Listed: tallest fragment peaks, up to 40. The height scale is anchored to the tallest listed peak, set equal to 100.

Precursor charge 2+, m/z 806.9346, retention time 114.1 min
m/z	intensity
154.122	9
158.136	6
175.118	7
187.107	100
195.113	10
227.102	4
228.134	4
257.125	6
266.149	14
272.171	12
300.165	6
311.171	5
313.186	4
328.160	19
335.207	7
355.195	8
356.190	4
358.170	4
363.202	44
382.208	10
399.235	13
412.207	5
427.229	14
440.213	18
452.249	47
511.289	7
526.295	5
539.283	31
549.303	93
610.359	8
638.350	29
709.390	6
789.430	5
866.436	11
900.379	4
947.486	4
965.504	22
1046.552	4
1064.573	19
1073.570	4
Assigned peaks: 187.107 [y2 +PA], 355.195 [y4 +PA], 452.249 [y5 +P], 549.303 [y6 +P], 257.125 [b4], 328.160 [b5 +A], 427.229 [b6 +V], 866.436 [b11], 965.504 [b12 +V], 1064.573 [b13 +V], 947.486 [b12-H2O], 1046.552 [b13-H2O], 300.165 [a5], 399.235 [a6], 195.113 [internal PP], 227.102 [internal PE], 228.134 [internal GAV], 266.149 [internal PPA], 313.186 [internal GGVV], 363.202 [internal PPPA], 440.213 [internal PEGGV], 539.283 [internal PEGGVV]
Best candidate: AGAGAVPEGGVVVPPPAPA
Match probability: 0.99
Mods: none
Formula: C73H117N19O22
Theoretical neutral mass: 1611.8621 Da
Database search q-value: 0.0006
Measured neutral mass: 1611.855 Da

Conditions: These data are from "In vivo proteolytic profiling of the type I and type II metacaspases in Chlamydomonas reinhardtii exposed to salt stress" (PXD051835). Sample source (organism): Chlamydomonas reinhardtii. Sample details: material: cells; extract: N-terminal peptides enriched by strong cation exchange; mix: wild type (light label) and metacaspase mutant (heavy label). The protease here was trypsin. Measured on Q Exactive HF (HCD).